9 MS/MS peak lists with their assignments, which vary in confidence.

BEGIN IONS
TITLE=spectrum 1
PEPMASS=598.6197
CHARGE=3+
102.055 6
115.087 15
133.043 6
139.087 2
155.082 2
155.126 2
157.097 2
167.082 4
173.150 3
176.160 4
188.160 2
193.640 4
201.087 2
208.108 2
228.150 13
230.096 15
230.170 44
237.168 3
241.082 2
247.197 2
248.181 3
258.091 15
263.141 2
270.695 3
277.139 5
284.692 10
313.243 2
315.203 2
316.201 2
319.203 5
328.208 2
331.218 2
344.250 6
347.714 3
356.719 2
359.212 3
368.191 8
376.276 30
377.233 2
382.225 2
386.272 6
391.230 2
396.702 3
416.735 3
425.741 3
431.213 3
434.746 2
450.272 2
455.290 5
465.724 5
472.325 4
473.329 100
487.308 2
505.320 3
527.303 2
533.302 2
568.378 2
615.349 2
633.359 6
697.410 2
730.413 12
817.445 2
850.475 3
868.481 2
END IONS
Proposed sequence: (tmt)-RS(ph)LS(ph)GSSPC(cam)PK(tmt) - 65%; alternatively (tmt)-RS(ph)LSGS(ph)SPC(cam)PK(tmt) - 20%; alternatively (tmt)-RS(ph)LSGSS(ph)PC(cam)PK(tmt) - 10%
Localization is not certain.
From protein: Serine/arginine repetitive matrix protein 2 (SRRM2, Q9UQ35)
Protein positions: 777-787
Matched peaks under the best match:
133.043 → Imm-C(cam)
193.640 → b1^2
228.150 → b2-98^2
230.096 → internal-PC(cam)-28
230.170 → intact tag
237.168 → y2^2
258.091 → internal-PC(cam)
277.139 → b2^2
284.692 → b3-98^2
368.191 → b4-98^2
376.276 → y1
386.272 → b1
396.702 → b5-98^2
455.290 → b2-98
473.329 → y2
568.378 → b3-98
615.349 → y3-18
633.359 → y3
730.413 → y4
817.445 → y5

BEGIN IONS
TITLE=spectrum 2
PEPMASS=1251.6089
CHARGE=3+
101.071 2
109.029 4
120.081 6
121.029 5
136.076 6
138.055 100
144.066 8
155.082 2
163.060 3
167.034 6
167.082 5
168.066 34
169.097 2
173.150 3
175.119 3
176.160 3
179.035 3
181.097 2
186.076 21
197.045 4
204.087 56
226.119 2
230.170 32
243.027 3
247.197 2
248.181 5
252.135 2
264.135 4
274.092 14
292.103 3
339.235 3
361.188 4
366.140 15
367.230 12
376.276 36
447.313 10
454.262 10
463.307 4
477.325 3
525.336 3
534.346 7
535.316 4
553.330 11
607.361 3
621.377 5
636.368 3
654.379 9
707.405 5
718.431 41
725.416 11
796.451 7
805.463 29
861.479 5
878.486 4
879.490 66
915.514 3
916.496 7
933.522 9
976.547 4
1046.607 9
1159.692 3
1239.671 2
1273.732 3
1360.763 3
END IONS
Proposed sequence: no peptide assigned

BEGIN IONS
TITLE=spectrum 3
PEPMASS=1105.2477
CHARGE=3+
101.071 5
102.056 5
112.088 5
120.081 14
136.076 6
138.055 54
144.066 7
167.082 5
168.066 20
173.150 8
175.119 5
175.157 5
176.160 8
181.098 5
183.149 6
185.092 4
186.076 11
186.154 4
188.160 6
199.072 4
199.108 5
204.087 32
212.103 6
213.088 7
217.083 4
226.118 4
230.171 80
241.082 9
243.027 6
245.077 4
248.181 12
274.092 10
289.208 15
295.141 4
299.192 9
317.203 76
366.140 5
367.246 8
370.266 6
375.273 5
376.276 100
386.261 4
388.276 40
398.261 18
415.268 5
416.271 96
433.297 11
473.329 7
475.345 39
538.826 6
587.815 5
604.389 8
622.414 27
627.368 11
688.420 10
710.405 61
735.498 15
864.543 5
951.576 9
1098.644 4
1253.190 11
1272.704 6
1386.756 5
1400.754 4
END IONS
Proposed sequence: not identified

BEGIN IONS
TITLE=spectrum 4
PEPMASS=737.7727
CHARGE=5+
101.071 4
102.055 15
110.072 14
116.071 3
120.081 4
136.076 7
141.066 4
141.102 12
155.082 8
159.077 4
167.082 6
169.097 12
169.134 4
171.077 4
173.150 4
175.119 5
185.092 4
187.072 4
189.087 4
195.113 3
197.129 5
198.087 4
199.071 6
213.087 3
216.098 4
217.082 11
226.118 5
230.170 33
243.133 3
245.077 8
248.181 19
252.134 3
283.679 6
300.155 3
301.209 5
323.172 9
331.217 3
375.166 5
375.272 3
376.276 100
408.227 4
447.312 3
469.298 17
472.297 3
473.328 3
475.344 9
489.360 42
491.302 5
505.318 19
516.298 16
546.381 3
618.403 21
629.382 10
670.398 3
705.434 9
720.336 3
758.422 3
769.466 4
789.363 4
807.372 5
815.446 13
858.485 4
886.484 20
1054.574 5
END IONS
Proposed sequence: no confident match

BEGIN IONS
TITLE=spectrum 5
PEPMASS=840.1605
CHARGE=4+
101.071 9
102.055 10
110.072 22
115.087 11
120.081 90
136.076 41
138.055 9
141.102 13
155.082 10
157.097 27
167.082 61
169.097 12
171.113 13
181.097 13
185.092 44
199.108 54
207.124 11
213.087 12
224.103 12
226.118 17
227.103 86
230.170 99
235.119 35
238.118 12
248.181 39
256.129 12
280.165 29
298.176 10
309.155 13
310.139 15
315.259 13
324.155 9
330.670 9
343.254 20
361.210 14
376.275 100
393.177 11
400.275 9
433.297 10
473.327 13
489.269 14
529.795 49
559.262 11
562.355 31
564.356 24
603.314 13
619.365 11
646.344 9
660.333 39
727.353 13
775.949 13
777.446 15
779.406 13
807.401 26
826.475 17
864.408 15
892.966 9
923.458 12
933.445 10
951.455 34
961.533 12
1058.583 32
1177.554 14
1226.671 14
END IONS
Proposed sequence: no confident match

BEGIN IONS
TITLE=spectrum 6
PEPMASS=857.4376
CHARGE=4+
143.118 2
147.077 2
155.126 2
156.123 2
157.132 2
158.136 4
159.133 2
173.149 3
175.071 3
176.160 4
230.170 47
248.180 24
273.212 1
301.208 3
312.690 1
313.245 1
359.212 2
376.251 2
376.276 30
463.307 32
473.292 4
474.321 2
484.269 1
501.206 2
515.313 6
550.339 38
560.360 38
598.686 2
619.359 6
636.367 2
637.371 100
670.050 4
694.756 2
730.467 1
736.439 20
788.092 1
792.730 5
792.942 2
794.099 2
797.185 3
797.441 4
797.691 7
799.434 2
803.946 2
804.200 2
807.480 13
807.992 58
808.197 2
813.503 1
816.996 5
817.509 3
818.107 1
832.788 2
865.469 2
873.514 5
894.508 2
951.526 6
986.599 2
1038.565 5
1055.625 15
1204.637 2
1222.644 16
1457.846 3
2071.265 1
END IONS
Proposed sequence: no peptide assigned

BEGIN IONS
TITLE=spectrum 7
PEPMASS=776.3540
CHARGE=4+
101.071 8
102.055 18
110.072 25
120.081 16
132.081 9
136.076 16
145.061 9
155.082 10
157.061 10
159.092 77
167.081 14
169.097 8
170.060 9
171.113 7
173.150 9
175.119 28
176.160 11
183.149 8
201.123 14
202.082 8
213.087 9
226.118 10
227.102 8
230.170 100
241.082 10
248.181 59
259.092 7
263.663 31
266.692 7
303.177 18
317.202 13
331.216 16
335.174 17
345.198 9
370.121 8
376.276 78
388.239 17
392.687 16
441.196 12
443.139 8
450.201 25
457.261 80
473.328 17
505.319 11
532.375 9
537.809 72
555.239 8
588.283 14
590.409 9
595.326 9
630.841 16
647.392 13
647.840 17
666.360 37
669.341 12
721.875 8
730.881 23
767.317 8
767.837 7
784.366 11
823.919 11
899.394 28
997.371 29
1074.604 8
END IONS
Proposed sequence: (tmt)-SAS(ph)PDDDLGSSN(deam)WEAADLGNEERK(tmt) - 80%; alternatively (tmt)-SAS(ph)PDDDLGSSNWEAADLGNEERK(tmt) at M+1 - 5%
The extra dalton could be deamidation or an isotope peak.
From protein: Small acidic protein (SMAP, O00193)
Protein positions: 15-38
Matched peaks under the best match:
102.055 → Imm-E
145.061 → internal-GS
159.092 → Imm-W
171.113 → internal-LG
213.087 → internal-PD
230.170 → intact tag
241.082 → internal-EE-18
259.092 → internal-EE
266.692 → y2^2
317.202 → b1
331.216 → y3^2
376.276 → y1
388.239 → b2
443.139 → internal-PDDD
457.261 → b3-98
532.375 → y2
537.809 → y7^2
555.239 → b3
595.326 → y8^2
630.841 → y9^2
666.360 → y10^2
669.341 → b5-98
721.875 → y11-18^2
730.881 → y11^2
767.317 → b5
784.366 → b6-98
823.919 → y12^2
899.394 → b7-98
997.371 → b7
1074.604 → y7

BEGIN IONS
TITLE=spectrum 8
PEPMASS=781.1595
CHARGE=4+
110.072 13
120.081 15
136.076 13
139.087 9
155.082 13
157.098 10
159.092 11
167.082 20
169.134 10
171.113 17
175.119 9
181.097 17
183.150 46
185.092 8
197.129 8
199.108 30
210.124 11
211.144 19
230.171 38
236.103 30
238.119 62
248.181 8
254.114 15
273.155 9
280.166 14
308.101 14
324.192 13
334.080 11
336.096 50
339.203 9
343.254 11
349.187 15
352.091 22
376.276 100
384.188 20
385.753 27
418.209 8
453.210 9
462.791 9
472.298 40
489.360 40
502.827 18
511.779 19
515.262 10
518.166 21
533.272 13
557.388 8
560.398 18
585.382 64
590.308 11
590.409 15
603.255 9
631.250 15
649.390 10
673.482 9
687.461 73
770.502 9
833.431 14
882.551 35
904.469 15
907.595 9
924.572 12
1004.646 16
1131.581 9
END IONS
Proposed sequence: none found

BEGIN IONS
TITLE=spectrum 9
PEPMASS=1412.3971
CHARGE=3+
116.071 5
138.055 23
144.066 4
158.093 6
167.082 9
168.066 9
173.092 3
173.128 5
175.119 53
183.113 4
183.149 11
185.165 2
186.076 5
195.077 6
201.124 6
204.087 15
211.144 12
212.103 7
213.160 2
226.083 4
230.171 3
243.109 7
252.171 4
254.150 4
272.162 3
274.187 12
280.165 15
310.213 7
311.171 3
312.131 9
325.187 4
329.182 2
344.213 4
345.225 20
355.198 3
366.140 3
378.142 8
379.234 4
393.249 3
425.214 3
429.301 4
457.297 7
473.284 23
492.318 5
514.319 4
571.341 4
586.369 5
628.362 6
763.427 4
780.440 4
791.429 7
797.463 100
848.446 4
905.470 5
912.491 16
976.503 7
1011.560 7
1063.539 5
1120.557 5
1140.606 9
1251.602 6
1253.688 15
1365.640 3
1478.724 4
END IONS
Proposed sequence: no peptide assigned

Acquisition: The sample comes from Homo sapiens. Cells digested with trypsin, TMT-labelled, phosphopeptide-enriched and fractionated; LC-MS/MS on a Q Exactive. Data acquired on Q Exactive.